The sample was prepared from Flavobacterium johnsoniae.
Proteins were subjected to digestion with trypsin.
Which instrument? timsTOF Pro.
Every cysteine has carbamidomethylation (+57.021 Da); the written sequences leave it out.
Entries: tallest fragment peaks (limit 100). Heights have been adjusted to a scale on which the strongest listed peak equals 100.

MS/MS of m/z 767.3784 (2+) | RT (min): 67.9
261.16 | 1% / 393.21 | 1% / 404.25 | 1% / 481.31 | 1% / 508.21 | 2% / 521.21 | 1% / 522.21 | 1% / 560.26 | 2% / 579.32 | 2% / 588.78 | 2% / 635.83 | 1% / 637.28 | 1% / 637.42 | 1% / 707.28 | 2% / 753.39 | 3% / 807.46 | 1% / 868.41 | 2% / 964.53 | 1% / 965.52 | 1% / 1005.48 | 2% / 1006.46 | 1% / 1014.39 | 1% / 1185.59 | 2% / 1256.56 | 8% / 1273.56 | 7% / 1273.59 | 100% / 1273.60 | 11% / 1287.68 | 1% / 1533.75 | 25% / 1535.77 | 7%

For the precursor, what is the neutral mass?
1532.742 Da, i.e. (m/z − 1.00728) × 2.

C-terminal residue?
Lysine, written K.

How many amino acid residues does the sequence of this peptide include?
The peptide has 13 residues.

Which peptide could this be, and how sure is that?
{"FIPGNHDWYSGIK": "99%"}

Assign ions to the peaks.
ion	m/z
y11	1273.59
precursor	1533.75
b11-18	1256.56
y6	753.39
int(PGNHDW)	707.28
y7	868.41
y10^2+	588.78
y8	1005.48
y9^2+	560.26
int(PGNHD)	521.21
b2	261.16
y4	404.25

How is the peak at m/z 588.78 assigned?
That's y10^2+ at m/z 588.78, in other words the last 10 residues (GNHDWYSGIK), charge 2+.

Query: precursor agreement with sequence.
Calculation gives m/z 767.3779, hence an error of +0.7 ppm.